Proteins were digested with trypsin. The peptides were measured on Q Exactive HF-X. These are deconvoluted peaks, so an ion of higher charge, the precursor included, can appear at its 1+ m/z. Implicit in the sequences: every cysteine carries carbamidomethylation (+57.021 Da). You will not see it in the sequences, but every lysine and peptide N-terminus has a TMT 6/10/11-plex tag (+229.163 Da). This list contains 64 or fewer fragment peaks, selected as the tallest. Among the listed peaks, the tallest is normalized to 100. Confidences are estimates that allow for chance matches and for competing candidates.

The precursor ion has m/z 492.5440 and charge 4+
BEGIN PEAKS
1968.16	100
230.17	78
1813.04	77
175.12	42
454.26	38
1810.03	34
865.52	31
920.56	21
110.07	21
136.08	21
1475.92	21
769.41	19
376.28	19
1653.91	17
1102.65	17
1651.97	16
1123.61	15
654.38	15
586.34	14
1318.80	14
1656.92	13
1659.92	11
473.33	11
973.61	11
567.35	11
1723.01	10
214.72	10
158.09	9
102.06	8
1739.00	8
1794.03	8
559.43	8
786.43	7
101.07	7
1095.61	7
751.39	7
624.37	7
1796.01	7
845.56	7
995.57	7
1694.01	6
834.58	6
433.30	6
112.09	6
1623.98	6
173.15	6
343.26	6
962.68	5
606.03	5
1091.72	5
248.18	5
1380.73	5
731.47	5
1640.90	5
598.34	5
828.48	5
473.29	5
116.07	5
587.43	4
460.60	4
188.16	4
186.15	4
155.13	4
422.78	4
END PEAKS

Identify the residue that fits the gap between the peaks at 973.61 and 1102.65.
Delta = 129.04; match: glutamate (E) (residue mass 129.04).

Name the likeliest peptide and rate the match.
KYDEELGKAAR, confident

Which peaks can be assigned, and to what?
intact tag 230.17, y1 175.12, b3 865.52, imm(Y) 136.08, y8 1102.65, b5 1123.61, y7 973.61, y1-NH3 158.09, imm(E) 102.06, a1 559.43, a5 1095.61, imm(R-NH3) 112.09, y10 1380.73, y5 731.47, b1 587.43, y6++ 422.78

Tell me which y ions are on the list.
y1, y5, y6, y7, y8 and y10.

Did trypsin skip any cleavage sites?
2, after K1 and K8.